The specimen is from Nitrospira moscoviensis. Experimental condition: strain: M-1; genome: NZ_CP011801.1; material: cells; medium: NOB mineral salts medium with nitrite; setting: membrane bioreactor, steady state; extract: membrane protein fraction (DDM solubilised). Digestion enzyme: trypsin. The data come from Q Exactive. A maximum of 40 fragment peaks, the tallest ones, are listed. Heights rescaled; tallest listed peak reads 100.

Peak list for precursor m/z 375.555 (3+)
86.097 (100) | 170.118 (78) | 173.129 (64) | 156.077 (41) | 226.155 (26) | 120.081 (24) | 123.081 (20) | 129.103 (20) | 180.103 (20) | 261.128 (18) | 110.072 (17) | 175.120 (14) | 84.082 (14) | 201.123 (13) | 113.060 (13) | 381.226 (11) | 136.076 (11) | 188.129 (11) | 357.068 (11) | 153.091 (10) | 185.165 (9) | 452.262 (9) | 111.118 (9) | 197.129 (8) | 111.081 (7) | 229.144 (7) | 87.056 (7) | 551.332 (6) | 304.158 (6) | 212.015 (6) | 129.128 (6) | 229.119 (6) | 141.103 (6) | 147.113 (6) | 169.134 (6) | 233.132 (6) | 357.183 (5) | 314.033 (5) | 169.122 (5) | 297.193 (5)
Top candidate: SLIM(+15.99)IVAPKH (0.99)
Elemental formula: C51H89N13O13S
Share of listed intensity explained: 42%
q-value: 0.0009
Ion assignments:
156.077	y1
381.226	y3
452.262	y4
551.332	y5
201.123	b2
173.129	a2
297.193	internal APK
84.082	K-NH3 immonium
86.097	L/I immonium
110.072	H immonium